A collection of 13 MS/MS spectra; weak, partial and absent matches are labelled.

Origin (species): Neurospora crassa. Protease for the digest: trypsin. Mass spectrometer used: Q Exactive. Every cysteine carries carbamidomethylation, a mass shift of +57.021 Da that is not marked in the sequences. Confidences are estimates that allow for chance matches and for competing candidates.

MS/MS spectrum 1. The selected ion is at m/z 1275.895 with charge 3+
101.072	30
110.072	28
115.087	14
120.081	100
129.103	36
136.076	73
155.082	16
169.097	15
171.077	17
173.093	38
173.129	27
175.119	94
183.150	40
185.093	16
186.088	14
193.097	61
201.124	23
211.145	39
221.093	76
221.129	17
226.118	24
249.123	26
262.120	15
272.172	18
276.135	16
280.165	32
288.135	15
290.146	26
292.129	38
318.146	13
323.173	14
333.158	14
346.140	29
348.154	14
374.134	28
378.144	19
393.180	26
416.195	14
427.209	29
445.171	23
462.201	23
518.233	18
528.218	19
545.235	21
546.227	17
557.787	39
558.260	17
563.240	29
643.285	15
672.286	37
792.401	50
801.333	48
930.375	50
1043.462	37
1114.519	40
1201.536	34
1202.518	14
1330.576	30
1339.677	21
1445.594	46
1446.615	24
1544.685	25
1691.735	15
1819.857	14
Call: GYATSTPLS(ph)PSVQANFQGFTFVDESALEENMHDR (55%); or GYATSTPLSPS(ph)VQANFQGFTFVDESALEENMHDR (15%); or GYATST(ph)PLSPSVQANFQGFTFVDESALEENMHDR (10%); or GYATSTPLSPSVQANFQGFT(ph)FVDESALEENMHDR (10%)
The peaks do not settle the modification site.
Peak labels (top candidate): 175.119: y(1), 290.146: y(2), 427.209: y(3), 672.286: y(5), 801.333: y(6), 930.375: y(7), 1043.462: y(8), 1201.536: y(10), 1330.576: y(11), 1445.594: y(12), 1544.685: y(13), 1691.735: y(14), 221.093: b(2), 292.129: b(3), 393.180: b(4), 462.201: b(5)-H2O, 563.240: b(6)-H2O, 193.097: a(2), 155.082: int AT-H2O, 173.093: int AT, 183.150: int PL-CO, 185.093: int PS, 186.088: int AN, 211.145: int PL, 221.129: int FT-CO, 249.123: int FT, 262.120: int NF, 276.135: int FQ, 333.158: int ANF, 378.144: int PLS(ph), 101.072: immonium Q, 110.072: immonium H, 120.081: immonium F, 136.076: immonium Y

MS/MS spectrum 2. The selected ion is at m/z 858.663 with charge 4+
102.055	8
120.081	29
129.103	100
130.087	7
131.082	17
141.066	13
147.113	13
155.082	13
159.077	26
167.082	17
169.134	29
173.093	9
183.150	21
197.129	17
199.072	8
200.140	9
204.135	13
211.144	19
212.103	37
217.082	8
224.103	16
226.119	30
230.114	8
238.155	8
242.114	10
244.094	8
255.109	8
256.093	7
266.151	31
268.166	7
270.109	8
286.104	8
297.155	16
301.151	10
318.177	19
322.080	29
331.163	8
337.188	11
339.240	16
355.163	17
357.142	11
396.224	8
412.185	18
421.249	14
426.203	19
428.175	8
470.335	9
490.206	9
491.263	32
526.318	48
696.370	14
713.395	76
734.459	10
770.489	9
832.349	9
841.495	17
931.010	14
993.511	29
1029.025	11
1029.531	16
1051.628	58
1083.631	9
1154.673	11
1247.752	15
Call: ASATDSANES(ph)ESAAAKPQEASTPVPIKPQAVNGK (30%); or ASATDS(ph)ANESESAAAKPQEASTPVPIKPQAVNGK (25%); or ASATDSANESES(ph)AAAKPQEASTPVPIKPQAVNGK (25%)
The peaks do not settle the modification site.
Peak labels (top candidate): 147.113: y(1), 204.135: y(2), 318.177: y(3), 713.395: y(7), 841.495: y(8), 421.249: y(8)²⁺, 1051.628: y(10), 526.318: y(10)²⁺, 1247.752: y(12), 931.010: y(18)²⁺, 159.077: b(2), 230.114: b(3), 331.163: b(4), 129.103: y(1)-H2O, 130.087: y(1)-NH3, 301.151: y(3)-NH3, 696.370: y(7)-NH3, 141.066: b(2)-H2O, 212.103: b(3)-H2O, 428.175: b(5)-H2O, 131.082: a(2), 297.155: int PQA, 339.240: int PIK, 355.163: int PQE, 396.224: int PQAV, 102.055: immonium E

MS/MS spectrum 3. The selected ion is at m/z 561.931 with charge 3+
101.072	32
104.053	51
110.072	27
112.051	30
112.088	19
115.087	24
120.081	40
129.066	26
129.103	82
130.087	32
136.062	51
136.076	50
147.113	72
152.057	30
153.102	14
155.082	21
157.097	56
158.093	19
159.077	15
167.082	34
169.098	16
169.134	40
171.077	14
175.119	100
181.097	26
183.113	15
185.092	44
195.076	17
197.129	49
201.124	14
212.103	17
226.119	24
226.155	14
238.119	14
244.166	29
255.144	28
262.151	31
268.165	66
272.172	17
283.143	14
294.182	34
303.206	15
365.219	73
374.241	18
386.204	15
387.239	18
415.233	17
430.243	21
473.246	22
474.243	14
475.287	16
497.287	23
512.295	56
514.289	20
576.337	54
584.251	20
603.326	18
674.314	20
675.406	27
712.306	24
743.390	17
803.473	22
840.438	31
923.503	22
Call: MGT(ph)PSAGAGAGAVTTAGVK (55%); or MGTPS(ph)AGAGAGAVTTAGVK (45%)
The peaks do not settle the modification site.
Peak labels (top candidate): 147.113: y(1), 303.206: y(3), 374.241: y(4), 475.287: y(5), 576.337: y(6), 675.406: y(7), 803.473: y(9), 129.103: y(1)-H2O, 130.087: y(1)-NH3, 584.251: b(7)-H3PO4, 712.306: b(9)-H3PO4, 104.053: immonium M

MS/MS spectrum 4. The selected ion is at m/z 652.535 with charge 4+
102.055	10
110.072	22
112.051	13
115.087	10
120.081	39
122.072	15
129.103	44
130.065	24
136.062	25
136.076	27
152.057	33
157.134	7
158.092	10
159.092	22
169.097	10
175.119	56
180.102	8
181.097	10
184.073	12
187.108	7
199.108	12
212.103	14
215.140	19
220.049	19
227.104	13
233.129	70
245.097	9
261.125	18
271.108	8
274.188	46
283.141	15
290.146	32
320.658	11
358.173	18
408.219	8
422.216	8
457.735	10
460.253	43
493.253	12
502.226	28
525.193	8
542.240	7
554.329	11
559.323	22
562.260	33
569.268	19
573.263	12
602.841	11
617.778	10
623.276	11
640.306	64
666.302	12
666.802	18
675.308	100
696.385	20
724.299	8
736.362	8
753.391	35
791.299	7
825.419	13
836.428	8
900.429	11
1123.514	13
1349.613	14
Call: KNDPNAIM(ox)PYPES(ph)NDEHVGEVR (99%)
Peak labels: 175.119: y(1), 274.188: y(2), 460.253: y(4), 559.323: y(5), 696.385: y(6), 825.419: y(7), 724.299: y(12)²⁺, 358.173: b(3), 569.268: b(5), 640.306: b(6), 320.658: b(6)²⁺, 753.391: b(7), 900.429: b(8), 158.092: y(1)-NH3, 1123.514: y(10)-H3PO4, 562.260: y(10)-H3PO4²⁺, 1349.613: y(12)-H3PO4, 675.308: y(12)-H3PO4²⁺, 623.276: b(6)-NH3, 736.362: b(7)-NH3, 836.428: b(8)-CH4SO, 199.108: int PE-CO, 212.103: int PN, 227.104: int PE, 245.097: int M(ox)P, 261.125: int IM(ox), 283.141: int PNA, 102.055: immonium E, 110.072: immonium H, 136.076: immonium Y

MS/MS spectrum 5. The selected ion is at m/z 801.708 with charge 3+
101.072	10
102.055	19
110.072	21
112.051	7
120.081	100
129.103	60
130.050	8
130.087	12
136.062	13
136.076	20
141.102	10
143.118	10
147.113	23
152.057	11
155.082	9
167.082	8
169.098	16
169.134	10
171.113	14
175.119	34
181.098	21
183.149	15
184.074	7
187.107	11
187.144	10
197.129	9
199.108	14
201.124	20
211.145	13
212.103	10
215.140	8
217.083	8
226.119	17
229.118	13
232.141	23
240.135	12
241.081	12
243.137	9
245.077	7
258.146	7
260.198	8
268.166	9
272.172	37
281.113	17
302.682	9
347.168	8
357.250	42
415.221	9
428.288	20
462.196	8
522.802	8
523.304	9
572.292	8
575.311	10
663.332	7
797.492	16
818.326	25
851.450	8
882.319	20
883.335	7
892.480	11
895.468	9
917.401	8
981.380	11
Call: KKSIS(ph)SLAPTISEVGTM(ox)DDDGR (30%); or KKSISS(ph)LAPTISEVGTM(ox)DDDGR (30%); or KKS(ph)ISSLAPTISEVGTM(ox)DDDGR (30%)
The peaks do not settle the modification site.
Peak labels (top candidate): 175.119: y(1), 232.141: y(2), 347.168: y(3), 462.196: y(4), 882.319: y(8), 129.103: b(2)²⁺, 895.468: b(8), 818.326: y(8)-CH4SO, 917.401: y(9)-CH4SO, 797.492: b(8)-H3PO4, 102.055: immonium E

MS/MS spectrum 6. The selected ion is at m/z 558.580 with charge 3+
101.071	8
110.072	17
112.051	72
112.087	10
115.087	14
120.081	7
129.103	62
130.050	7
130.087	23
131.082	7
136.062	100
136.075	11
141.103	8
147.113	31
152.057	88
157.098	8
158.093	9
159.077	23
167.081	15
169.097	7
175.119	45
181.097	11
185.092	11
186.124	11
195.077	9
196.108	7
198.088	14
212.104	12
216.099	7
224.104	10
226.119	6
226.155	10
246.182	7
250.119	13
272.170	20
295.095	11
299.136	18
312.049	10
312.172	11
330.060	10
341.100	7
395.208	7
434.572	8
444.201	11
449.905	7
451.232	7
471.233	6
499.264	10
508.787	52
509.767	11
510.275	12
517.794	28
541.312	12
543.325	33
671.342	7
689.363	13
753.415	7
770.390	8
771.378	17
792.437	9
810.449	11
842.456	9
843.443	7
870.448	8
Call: TGGT(ph)PSGKPST(ph)PSALR (30%); or TGGT(ph)PS(ph)GKPSTPSALR (25%); or TGGT(ph)PSGKPS(ph)TPSALR (20%)
The peaks do not settle the modification site.
Peak labels (top candidate): 175.119: y(1), 543.325: y(5), 272.170: y(5)²⁺, 159.077: b(2), 216.099: b(3), 158.093: y(1)-NH3, 810.449: y(8)-H3PO4, 509.767: y(9)-H2O²⁺, 198.088: b(3)-H2O, 299.136: b(4)-H3PO4, 131.082: a(2), 112.087: immonium R-NH3

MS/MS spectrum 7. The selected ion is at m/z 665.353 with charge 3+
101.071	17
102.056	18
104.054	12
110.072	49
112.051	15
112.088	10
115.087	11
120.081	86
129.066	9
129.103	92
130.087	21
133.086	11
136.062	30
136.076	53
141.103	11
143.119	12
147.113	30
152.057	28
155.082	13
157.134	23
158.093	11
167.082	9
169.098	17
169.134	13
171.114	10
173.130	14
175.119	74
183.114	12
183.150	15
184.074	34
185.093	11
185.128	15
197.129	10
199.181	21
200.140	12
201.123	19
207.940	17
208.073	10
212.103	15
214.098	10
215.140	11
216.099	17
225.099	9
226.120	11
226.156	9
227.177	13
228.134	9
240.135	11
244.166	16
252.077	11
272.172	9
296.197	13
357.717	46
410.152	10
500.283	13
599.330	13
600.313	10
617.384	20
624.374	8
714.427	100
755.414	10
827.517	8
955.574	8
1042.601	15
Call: ILS(ph)LSQMVSGALPGGSIKR (60%); or ILSLS(ph)QMVSGALPGGSIKR (35%)
The peaks do not settle the modification site.
Peak labels (top candidate): 175.119: y(1), 617.384: y(6), 714.427: y(7), 357.717: y(7)²⁺, 827.517: y(8), 955.574: y(10), 1042.601: y(11), 227.177: b(2), 158.093: y(1)-NH3, 200.140: y(3)-NH3²⁺, 296.197: b(3)-H3PO4, 624.374: b(6)-H3PO4, 755.414: b(7)-H3PO4, 199.181: a(2), 212.103: int PGG, 216.099: int SGA, 101.071: immonium Q, 104.054: immonium M, 112.088: immonium R-NH3

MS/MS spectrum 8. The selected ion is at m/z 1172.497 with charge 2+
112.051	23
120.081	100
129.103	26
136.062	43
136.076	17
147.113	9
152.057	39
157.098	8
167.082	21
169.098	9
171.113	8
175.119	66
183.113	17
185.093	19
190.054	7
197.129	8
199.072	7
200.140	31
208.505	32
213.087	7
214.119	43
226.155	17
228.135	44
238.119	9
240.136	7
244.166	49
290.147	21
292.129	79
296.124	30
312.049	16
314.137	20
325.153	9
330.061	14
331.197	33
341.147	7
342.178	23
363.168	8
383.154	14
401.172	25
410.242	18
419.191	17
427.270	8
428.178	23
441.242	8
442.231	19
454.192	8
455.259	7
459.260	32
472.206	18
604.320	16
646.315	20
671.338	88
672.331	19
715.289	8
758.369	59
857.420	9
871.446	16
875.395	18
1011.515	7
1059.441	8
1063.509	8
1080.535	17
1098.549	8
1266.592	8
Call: SGFAPSESAQDASS(ph)ALSPDQSPK (70%); or SGFAPSESAQDAS(ph)SALSPDQSPK (25%)
The peaks do not settle the modification site.
Peak labels (top candidate): 147.113: y(1), 244.166: y(2), 331.197: y(3), 459.260: y(4), 671.338: y(6), 758.369: y(7), 871.446: y(8), 292.129: b(3), 363.168: b(4), 129.103: y(1)-H2O, 226.155: y(2)-H2O, 441.242: y(4)-H2O, 442.231: y(4)-NH3, 1011.515: y(10)-H3PO4, 1098.549: y(11)-H3PO4, 1059.441: b(11)-H2O, 296.124: int PSE-H2O, 314.137: int PSE, 341.147: int PDQ, 428.178: int SPDQ, 472.206: int PSESA, 120.081: immonium F

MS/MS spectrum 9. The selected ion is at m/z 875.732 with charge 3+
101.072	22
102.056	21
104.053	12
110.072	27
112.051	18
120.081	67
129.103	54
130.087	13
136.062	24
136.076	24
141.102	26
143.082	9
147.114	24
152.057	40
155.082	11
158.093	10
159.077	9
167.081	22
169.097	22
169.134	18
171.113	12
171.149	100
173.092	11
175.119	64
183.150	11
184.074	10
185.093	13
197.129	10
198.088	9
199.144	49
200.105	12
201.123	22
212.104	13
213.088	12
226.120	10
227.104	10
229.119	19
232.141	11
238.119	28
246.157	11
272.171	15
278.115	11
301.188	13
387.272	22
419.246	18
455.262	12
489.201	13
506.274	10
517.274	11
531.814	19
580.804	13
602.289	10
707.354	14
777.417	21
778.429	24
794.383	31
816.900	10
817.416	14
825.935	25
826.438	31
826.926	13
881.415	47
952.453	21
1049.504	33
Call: VVETANQHLSAMQS(ph)PASSNSSPFR (70%); or VVETANQHLS(ph)AMQSPASSNSSPFR (15%); or VVET(ph)ANQHLSAMQSPASSNSSPFR (5%)
The peaks do not settle the modification site.
Peak labels (top candidate): 175.119: y(1), 419.246: y(3), 506.274: y(4), 707.354: y(6), 794.383: y(7), 881.415: y(8), 952.453: y(9), 1049.504: y(10), 199.144: b(2), 158.093: y(1)-NH3, 171.149: a(2), 101.072: immonium Q, 102.056: immonium E, 104.053: immonium M, 110.072: immonium H, 120.081: immonium F

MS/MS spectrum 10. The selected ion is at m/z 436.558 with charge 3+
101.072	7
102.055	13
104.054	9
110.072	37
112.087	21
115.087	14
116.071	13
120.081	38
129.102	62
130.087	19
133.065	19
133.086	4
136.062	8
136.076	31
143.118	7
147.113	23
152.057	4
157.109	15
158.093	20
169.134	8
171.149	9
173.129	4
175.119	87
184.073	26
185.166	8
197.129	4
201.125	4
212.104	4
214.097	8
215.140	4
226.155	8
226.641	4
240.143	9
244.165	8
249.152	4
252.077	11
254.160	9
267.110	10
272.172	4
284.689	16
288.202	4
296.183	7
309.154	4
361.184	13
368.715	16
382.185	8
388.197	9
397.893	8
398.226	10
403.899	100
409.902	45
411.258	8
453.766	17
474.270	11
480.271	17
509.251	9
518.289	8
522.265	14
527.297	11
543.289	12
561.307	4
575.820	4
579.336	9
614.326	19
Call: RRPSVAS(ph)LGER (98%)
Peak labels: 175.119: y(1), 361.184: y(3), 474.270: y(4), 157.109: b(2)²⁺, 249.152: b(4)²⁺, 158.093: y(1)-NH3, 543.289: y(5)-H3PO4, 614.326: y(6)-H3PO4, 527.297: y(10)-H3PO4²⁺, 296.183: b(2)-NH3, 480.271: b(4)-NH3, 579.336: b(5)-NH3, 368.715: b(7)-H3PO4²⁺, 453.766: b(9)-H3PO4²⁺, 518.289: b(10)-H3PO4²⁺, 403.899: precursor-H3PO4³⁺, 102.055: immonium E, 112.087: immonium R-NH3

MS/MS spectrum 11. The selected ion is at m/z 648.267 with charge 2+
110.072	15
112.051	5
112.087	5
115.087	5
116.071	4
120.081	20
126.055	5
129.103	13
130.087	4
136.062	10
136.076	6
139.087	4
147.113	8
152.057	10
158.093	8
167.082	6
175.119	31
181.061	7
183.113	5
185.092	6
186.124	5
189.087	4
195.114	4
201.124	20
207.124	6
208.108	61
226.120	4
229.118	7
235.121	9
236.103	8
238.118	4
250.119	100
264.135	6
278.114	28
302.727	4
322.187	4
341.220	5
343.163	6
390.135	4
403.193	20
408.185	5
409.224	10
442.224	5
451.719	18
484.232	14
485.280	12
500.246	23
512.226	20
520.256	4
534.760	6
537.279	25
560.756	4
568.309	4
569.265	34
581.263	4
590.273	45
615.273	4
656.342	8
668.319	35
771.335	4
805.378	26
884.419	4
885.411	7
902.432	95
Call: (ac)-SS(ph)PPHMQSFR (90%); or (ac)-S(ph)SPPHMQSFR (5%)
The peaks do not settle the modification site.
Peak labels (top candidate): 175.119: y(1), 322.187: y(2), 409.224: y(3), 537.279: y(4), 668.319: y(5), 805.378: y(6), 403.193: y(6)²⁺, 902.432: y(7), 451.719: y(7)²⁺, 500.246: y(8)²⁺, 158.093: y(1)-NH3, 520.256: y(4)-NH3, 884.419: y(7)-H2O, 885.411: y(7)-NH3, 534.760: y(9)-H3PO4²⁺, 512.226: b(9)-H3PO4²⁺, 195.114: int PP, 207.124: int PH-CO, 235.121: int PH, 110.072: immonium H, 112.087: immonium R-NH3, 120.081: immonium F

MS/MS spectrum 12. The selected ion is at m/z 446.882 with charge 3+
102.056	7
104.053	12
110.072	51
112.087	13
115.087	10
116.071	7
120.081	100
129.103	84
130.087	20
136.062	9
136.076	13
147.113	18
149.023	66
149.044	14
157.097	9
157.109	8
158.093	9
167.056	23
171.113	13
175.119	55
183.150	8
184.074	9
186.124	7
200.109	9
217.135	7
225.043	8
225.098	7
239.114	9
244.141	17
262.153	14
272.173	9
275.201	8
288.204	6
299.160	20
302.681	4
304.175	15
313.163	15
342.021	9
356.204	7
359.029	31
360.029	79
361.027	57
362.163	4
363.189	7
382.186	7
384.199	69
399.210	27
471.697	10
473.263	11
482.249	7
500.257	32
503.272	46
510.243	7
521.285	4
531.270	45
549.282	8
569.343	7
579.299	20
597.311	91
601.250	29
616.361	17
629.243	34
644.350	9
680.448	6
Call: RSS(ph)AFLPTHSR (90%); or RS(ph)SAFLPTHSR (10%)
The peaks do not settle the modification site.
Peak labels (top candidate): 175.119: y(1), 262.153: y(2), 399.210: y(3), 200.109: y(3)²⁺, 500.257: y(4), 597.311: y(5), 299.160: y(5)²⁺, 244.141: b(2), 629.243: b(5), 157.109: y(1)-H2O, 158.093: y(1)-NH3, 382.186: y(3)-NH3, 482.249: y(4)-H2O, 579.299: y(5)-H2O, 313.163: b(3)-H3PO4, 384.199: b(4)-H3PO4, 531.270: b(5)-H3PO4, 644.350: b(6)-H3PO4, 601.250: a(5), 225.098: int HS, 239.114: int TH, 110.072: immonium H, 112.087: immonium R-NH3, 120.081: immonium F

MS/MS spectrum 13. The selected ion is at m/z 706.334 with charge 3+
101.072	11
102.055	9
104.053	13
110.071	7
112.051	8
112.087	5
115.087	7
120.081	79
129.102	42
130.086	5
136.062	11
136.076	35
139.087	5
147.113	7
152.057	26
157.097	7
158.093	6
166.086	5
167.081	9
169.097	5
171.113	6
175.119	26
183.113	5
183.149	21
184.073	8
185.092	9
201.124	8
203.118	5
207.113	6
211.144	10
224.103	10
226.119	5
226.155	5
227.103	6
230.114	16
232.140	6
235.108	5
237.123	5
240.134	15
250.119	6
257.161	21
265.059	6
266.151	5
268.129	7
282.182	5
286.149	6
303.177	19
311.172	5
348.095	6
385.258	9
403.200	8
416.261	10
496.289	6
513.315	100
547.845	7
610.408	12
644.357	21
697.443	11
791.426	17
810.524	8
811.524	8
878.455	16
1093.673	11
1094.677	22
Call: EKLES(ph)NGGSGSLSFMPIAGR (35%); or EKLESNGGSGS(ph)LSFMPIAGR (30%); or EKLESNGGS(ph)GSLSFMPIAGR (25%)
The peaks do not settle the modification site.
Peak labels (top candidate): 175.119: y(1), 232.140: y(2), 303.177: y(3), 416.261: y(4), 513.315: y(5), 257.161: y(5)²⁺, 644.357: y(6), 791.426: y(7), 878.455: y(8), 158.093: y(1)-NH3, 286.149: y(3)-NH3, 496.289: y(5)-NH3, 240.134: b(2)-H2O, 102.055: a(1), 183.113: int SL-H2O, 183.149: int PI-CO, 201.124: int SL, 207.113: int SF-CO, 211.144: int PI, 235.108: int SF, 282.182: int PIA, 104.053: immonium M, 112.087: immonium R-NH3, 120.081: immonium F